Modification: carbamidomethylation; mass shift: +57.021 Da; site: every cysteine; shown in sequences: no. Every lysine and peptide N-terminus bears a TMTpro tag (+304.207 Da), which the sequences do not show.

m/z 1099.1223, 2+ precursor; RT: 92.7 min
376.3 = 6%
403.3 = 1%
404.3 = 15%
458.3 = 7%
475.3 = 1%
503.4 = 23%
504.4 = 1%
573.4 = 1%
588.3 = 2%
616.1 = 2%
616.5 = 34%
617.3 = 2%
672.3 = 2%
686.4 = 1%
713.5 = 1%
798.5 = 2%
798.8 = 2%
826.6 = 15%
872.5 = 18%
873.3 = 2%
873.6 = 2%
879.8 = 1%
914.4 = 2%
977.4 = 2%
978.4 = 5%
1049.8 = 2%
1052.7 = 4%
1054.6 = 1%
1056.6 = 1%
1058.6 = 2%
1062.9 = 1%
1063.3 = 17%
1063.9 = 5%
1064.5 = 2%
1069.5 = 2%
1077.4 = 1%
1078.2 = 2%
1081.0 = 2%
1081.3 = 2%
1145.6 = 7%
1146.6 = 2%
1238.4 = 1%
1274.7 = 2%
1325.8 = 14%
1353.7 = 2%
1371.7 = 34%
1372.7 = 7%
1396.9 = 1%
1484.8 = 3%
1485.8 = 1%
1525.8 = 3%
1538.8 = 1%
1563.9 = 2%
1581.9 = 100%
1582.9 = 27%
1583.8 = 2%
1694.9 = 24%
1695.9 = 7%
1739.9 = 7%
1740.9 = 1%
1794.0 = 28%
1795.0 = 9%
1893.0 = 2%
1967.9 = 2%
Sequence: VVLPLPESADAEVDIVAR
Probability: 0.99
Mass error: -1.2 ppm | Intensity explained: 83% | Backbone bonds with an ion: 10 of 17 | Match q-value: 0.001 | Protein match: ATPase dynein-related AAA domain-containing protein (KY5_4894, A0A291QE66) | Protein's organism: Streptomyces formicae | Residues the ladder does not order: P6-E7, A9-D10, A11-E12, V13-D14, I15-R18
Peak labels:
a(1)+	376.3
b(1)+	404.3
y(4)+	458.3
b(2)+	503.4
b(2)+ M+1	504.4
b(3)+	616.5
b(3)+ M+1	617.3
b(4)+	713.5
b(5)+	826.6
y(8)+	872.5
b(7)+	1052.7
y(10)+	1058.6
y(11)+	1145.6
y(11)+ M+1	1146.6
b(10)+	1325.8
y(13)+	1371.7
y(13)+ M+1	1372.7
y(14)+	1484.8
y(14)+ M+1	1485.8
b(12)+	1525.8
y(15)+	1581.9
y(15)+ M+1	1582.9
y(16)+	1694.9
y(16)+ M+1	1695.9
b(14)+	1739.9
b(14)+ M+1	1740.9
y(17)+	1794.0
y(17)+ M+1	1795.0

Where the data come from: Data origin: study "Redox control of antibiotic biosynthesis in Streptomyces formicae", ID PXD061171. The origin of the sample is Streptomyces formicae. Recorded for this sample: material: whole-cell biomass; medium: SFM agar; time: 5 days growth. Digestion enzyme: trypsin. Mass spectrometer: Orbitrap Eclipse. Fragmentation method: CID. Fragments were measured at unit resolution, so match them within 0.5 m/z.